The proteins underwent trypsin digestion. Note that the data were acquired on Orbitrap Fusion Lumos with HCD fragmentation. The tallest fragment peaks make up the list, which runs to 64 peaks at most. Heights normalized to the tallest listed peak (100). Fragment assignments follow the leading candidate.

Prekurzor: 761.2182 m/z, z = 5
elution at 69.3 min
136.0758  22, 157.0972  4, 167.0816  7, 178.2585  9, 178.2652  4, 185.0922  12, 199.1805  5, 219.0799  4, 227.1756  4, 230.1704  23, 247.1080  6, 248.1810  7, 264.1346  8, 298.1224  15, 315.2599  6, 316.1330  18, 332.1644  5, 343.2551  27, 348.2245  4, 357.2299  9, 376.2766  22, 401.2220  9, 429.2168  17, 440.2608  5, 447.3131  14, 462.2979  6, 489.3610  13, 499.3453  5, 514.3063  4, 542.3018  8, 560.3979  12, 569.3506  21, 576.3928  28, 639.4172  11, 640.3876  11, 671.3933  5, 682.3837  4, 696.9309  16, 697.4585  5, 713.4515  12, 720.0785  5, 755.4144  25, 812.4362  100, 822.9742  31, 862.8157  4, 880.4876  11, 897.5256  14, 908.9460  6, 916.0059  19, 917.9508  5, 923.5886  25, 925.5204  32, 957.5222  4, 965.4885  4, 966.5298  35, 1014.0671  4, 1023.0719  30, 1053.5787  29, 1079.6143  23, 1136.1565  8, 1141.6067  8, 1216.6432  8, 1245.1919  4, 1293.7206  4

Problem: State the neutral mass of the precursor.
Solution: The neutral mass is 3801.055 Da, from (m/z − 1.00728) × 5.

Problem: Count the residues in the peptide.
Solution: The peptide has 30 residues.

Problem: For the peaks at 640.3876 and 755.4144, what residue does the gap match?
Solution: The gap equals 115.0268 and corresponds to aspartate (D), which has a residue mass of 115.0269.

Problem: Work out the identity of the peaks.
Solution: y1 +K[TMT6plex] at 376.2766, y2 +L at 489.3610, y3 +S at 576.3928, y4 +H at 713.4515, y4++ at 357.2299, y6 +PL at 923.5886, y6++ at 462.2979, y9++ +RVV at 639.4172, y10++ +D at 696.9309, y12++ +HD at 822.9742, y13++ +D at 880.4876, y14++ +A at 916.0059, y15++ +T at 966.5298, y16++ +L at 1023.0719, y16+++ at 682.3837, y17++ +L at 1079.6143, y17+++ at 720.0785, y18++ +L at 1136.1565, y20++ +SM at 1245.1919, y21++ +P at 1293.7206, y21+++ at 862.8157, b1 +[TMT6plex]-L at 343.2551, b3 +PE at 569.3506, b4 +A at 640.3876, b5 +D at 755.4144, b6 +G at 812.4362, b7 +I at 925.5204, b8 +Q at 1053.5787, b9 +Y at 1216.6432, y4-H2O++ at 348.2245, y15-H2O++ at 957.5222, y16-H2O++ at 1014.0671, a1 at 315.2599, a7 at 897.5256, internal PS-CO at 157.0972, internal PS-H2O at 167.0816, internal PS at 185.0922, internal LL-CO at 199.1805, internal SM at 219.0799, internal LL at 227.1756, internal PSM-H2O at 298.1224, internal PSM at 316.1330, internal SML at 332.1644, internal PSML at 429.2168, internal PSMLL at 542.3018, imm(Y) at 136.0758, cleaved tag at 230.1704

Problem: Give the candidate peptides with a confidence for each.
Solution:
* [TMT6plex]-LPEADGIQYPSMLLLTADHDDRVVPLHSLK[TMT6plex] (prob. 99%)

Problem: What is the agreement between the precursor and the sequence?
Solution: The error is +0.1 ppm, given a calculated m/z of 761.2181.

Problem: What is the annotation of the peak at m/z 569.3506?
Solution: The signal at m/z 569.3506 corresponds to b3, namely the first 3 residues (LPE), charge 1+.

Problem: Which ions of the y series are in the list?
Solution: y1, y2, y3, y4, y6, y9, y10, y12, y13, y14, y15, y16, y17, y18, y20 and y21.

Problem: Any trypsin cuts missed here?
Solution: 1; cleavage was missed after R22.